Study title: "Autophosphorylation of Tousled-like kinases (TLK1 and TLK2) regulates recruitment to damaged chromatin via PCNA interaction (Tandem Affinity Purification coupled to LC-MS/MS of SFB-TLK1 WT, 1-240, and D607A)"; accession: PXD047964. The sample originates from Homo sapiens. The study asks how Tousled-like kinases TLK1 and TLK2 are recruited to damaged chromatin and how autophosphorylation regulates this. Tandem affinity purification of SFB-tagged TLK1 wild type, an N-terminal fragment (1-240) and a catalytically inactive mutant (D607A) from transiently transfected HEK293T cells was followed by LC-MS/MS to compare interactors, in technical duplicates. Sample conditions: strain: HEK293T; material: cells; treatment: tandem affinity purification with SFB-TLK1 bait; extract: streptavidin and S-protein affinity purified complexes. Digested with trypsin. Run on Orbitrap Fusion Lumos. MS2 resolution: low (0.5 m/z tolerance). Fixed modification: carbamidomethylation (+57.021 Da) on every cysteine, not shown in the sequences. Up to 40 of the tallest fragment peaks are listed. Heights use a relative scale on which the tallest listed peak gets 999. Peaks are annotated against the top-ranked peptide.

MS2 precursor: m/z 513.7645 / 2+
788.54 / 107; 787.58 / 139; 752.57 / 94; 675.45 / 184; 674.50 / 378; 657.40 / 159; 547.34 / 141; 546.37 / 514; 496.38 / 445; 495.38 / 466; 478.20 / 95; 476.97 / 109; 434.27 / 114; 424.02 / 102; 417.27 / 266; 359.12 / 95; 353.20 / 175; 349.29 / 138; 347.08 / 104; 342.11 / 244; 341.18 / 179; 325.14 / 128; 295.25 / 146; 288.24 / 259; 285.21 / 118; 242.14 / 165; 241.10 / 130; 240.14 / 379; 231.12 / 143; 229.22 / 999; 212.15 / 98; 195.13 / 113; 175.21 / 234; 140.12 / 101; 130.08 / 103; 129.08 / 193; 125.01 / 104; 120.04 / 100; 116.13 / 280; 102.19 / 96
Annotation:
546.37 y4
240.14 b2
674.50 y5
417.27 y3
288.24 y2
175.21 y1
675.45 y5 13C
353.20 b3
657.40 y5-NH3
547.34 y4 13C
787.58 y6
212.15 a2
Candidate: [-17.0265]-QQLQEELR
Match probability: 99%
Modifications: cyclisation to pyroglutamate on the N-terminus
Molecular formula: C43H71N13O16
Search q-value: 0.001
Neutral mass: 1025.514 Da
Order not fixed by the main ion series: Q1-Q2